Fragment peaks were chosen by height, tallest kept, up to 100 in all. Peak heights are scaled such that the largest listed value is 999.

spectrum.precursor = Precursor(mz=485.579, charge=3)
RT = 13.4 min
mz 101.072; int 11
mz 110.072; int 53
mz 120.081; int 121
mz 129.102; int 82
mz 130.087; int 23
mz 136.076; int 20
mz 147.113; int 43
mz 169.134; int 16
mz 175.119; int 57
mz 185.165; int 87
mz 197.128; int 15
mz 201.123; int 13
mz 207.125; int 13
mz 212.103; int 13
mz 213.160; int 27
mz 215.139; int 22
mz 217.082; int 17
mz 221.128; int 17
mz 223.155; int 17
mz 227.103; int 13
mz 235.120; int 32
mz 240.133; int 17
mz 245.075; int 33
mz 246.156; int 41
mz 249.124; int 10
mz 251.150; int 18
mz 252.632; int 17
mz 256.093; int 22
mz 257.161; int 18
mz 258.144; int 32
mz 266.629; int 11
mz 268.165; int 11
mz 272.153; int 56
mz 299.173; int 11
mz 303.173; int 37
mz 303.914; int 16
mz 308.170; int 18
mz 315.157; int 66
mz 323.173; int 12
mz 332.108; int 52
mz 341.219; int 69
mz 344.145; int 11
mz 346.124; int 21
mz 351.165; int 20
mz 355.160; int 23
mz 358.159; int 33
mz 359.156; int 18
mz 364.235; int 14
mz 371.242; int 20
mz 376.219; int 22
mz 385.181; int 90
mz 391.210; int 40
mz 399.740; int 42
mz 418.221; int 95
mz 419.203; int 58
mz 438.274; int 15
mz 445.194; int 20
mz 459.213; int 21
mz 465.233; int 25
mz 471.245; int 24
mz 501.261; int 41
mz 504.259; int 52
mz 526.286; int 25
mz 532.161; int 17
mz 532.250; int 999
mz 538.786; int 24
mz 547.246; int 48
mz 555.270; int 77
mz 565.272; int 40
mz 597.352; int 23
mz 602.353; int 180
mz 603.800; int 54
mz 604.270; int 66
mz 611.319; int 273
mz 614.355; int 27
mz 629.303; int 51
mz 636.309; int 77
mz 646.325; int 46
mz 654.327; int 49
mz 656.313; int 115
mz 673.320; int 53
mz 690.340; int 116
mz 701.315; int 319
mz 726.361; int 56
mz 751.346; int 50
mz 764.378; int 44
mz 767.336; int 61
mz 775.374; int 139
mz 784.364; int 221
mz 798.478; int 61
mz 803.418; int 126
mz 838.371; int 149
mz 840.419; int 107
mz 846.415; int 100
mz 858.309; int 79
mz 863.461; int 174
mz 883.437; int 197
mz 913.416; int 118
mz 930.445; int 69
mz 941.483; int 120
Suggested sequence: LTDELVQTAHGDR
Confidence: strong
Elemental formula: C60H99N19O23
Calculated monoisotopic mass: 1453.7161 Da
Explained intensity: 13%
Bonds covered: 7 of 12
Source protein: Cilia- and flagella-associated protein 52 (PPAR00522_LOCUS21087, A0A7S0VJE7)
Neutral mass: 1453.715 Da
Labelled peaks:
ion	m/z
y7	784.36
y8	883.44
y6	656.31
y5	555.27
y7-NH3	767.34
y1	175.12
imm H	110.07
b2	215.14
b4	459.21
b2-H2O	197.13
imm Q	101.07

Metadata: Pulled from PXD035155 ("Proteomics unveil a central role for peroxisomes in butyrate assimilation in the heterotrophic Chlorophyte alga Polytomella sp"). Organism(s): Polytomella sp. SAG 198.80. The proteins had been digested by trypsin. The spectra were recorded on Q Exactive HF.